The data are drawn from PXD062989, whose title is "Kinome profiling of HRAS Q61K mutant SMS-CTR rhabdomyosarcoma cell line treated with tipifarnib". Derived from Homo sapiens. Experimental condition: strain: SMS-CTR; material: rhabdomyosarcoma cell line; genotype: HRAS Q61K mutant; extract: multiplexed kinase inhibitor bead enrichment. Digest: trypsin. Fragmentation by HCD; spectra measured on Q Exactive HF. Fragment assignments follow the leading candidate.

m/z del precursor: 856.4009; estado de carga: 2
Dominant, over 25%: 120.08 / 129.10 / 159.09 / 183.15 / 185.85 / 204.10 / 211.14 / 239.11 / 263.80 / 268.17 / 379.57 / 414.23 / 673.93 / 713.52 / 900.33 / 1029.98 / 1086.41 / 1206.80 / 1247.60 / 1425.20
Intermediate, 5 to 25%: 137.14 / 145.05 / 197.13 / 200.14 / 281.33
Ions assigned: 204.10 y2 +GQ | 414.23 y4 +PI | 900.33 b8 | 1086.41 b9 +W | 268.17 internal PIG | 159.09 imm. W
Candidate peptides: {"MHC(cam)AVDGEWLVPIGQ": "85%", "something else": "15%"}
PTMs: carbamidomethylation on C3; Chemical formula: C75H114N20O22S2; Precursor error: +0.8 ppm; Explained intensity: 32%; Protein match: Ephrin type-A receptor 2 (EPHA2, P29317); Position in protein: 245-259